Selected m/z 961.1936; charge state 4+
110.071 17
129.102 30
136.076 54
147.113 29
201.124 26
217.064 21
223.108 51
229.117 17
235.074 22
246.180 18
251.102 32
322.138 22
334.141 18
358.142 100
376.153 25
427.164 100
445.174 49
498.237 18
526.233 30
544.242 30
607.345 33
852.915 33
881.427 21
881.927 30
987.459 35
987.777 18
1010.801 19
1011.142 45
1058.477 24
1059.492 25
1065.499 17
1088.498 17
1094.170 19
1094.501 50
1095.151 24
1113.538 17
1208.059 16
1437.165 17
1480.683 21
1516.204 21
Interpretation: EVM[+15.9949]SVSYASTNLEWLH[+57.0215]GC[+57.0215]PPPYHTFEEPTYVK
How sure: 0.20
Other candidates: EVM[+15.9949]SVSYASTNLEWLHGC[+57.0215]PPPYH[+57.0215]TFEEPTYVK (0.15)
The fragments leave the site open.
Observed mass: 3840.745 Da
Fragment assignments (best match): 147.113 [y(1)] | 246.180 [y(2)] | 607.345 [y(5)] | 1113.538 [y(9)] | 852.915 [y(14)++] | 1058.477 [y(17)++] | 1208.059 [y(19)++] | 1010.801 [y(25)+++] | 1094.170 [y(27)+++] | 229.117 [b(2)] | 376.153 [b(3)] | 129.102 [y(1)-H2O] | 498.237 [y(8)-NH3++] | 358.142 [b(3)-H2O] | 445.174 [b(4)-H2O] | 544.242 [b(5)-H2O] | 201.124 [a(2)] | 217.064 [int. M[+15.9949]S-H2O] | 223.108 [int. SY-CO] | 235.074 [int. M[+15.9949]S] | 251.102 [int. SY] | 322.138 [int. SYA] | 334.141 [int. VM[+15.9949]S] | 110.071 [imm H] | 136.076 [imm Y] | 1011.142 [y(25)+++ 13C] | 1094.501 [y(27)+++ 13C]

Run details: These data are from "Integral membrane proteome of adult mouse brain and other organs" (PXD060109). The analysed material came from Mus musculus. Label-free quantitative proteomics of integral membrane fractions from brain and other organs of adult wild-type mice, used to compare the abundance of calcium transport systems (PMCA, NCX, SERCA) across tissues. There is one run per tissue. The sample: genotype: wild type; material: bladder; extract: integral membrane fraction (carbonate-extracted); time: adult. The digestion used trypsin.